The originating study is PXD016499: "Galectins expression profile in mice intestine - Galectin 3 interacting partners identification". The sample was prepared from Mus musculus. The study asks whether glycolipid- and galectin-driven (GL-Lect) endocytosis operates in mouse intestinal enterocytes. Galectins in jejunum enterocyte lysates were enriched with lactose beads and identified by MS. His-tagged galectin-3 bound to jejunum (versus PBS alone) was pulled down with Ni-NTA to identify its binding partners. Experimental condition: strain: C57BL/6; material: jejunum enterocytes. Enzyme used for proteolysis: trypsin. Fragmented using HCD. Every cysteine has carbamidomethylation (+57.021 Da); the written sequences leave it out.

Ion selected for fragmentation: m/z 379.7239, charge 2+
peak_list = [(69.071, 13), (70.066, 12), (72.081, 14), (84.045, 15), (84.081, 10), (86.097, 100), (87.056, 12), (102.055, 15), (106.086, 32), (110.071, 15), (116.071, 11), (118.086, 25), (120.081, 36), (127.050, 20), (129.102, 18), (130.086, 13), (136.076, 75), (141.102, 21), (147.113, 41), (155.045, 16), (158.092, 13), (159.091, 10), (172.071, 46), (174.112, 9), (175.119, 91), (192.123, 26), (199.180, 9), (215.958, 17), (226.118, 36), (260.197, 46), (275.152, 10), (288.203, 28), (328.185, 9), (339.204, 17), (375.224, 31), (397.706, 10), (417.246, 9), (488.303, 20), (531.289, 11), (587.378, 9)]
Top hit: GNVLDIK, 0.99
Molecular formula: C33H59N9O11 | Theoretical neutral mass: 757.4334 Da | Explained intensity: 40% | Bonds covered: 5 of 6 | Measured neutral mass: 757.433 Da | Stretches of unproven order: G1-N2
Explained peaks: 147.113 = y1, 260.197 = y2, 375.224 = y3, 488.303 = y4, 587.378 = y5, 172.071 = b2, 129.102 = y1-18, 130.086 = y1-17, 155.045 = b2-17, 328.185 = VLD internal, 72.081 = immonium V, 84.081 = immonium K-17, 86.097 = immonium L/I, 87.056 = immonium N